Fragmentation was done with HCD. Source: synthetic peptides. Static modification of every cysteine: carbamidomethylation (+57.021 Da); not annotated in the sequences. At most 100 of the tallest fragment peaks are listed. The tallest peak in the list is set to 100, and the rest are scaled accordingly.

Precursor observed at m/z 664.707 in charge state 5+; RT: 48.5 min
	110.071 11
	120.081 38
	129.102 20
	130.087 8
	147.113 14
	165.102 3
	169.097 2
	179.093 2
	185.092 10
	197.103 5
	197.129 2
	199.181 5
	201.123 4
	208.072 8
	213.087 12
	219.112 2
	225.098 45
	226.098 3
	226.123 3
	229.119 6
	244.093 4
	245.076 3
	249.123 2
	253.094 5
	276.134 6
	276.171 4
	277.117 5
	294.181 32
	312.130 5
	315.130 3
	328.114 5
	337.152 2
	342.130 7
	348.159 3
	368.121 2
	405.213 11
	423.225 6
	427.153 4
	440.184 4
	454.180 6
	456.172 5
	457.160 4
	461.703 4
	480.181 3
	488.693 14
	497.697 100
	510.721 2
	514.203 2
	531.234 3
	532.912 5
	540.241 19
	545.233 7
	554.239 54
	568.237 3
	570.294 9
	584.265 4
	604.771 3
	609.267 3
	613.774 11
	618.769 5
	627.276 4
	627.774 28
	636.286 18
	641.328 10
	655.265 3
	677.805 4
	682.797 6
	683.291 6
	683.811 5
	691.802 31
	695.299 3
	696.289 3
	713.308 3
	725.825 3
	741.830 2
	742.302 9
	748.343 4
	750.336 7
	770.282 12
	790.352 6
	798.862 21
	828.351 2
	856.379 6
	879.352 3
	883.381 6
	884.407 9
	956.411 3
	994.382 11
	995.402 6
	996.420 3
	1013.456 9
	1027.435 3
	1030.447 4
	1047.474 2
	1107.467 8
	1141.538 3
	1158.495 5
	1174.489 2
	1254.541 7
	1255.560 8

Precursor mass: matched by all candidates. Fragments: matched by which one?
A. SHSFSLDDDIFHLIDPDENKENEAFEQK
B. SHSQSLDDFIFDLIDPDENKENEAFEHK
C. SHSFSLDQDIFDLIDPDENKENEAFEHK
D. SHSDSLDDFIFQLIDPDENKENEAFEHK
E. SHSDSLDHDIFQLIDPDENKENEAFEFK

Chosen: E (SHSDSLDHDIFQLIDPDENKENEAFEFK). Totals of matched b and y ions: 3 for A, 4 for B, 3 for C, 6 for D and 26 for E.

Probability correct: 98%
Peak annotations:
ion	m/z
immonium H	110.071
immonium F	120.081
y1-H2O	129.102
y1-NH3	130.087
y1	147.113
DP-CO internal	185.092
a2	197.103
SL internal	201.123
DP internal	213.087
AF internal	219.112
b2	225.098
LD internal	229.119
EN internal	244.093
DE internal	245.076
FE-CO internal	249.123
DH internal	253.094
FQ internal	276.134
y2-H2O	276.171
FE internal	277.117
y2	294.181
b3	312.130
NEA internal	315.130
DPD internal	328.114
PDE internal	342.130
DHD internal	368.121
y3-H2O	405.213
y3	423.225
b4	427.153
b8 2+	440.184
PDEN internal	456.172
b9-H2O 2+	488.693
b9 2+	497.697
y13 3+	532.912
b10-H2O 2+	545.233
b10 2+	554.239
y4	570.294
PDENK internal	584.265
b6-H2O	609.267
b11-H2O 2+	618.769
b6	627.276
b11 2+	627.774
y5	641.328
b12-H2O 2+	682.797
b12-NH3 2+	683.291
y11-H2O 2+	683.811
b12 2+	691.802
PDENKE internal	713.308
y12-NH3 2+	741.830
b7	742.302
b13 2+	748.343
y12 2+	750.336
y13-NH3 2+	790.352
y13 2+	798.862
y14 2+	856.379
b8	879.352
y7	884.407
b9	994.382
y8-NH3	996.420
y8	1013.456
b10	1107.467
b11	1254.541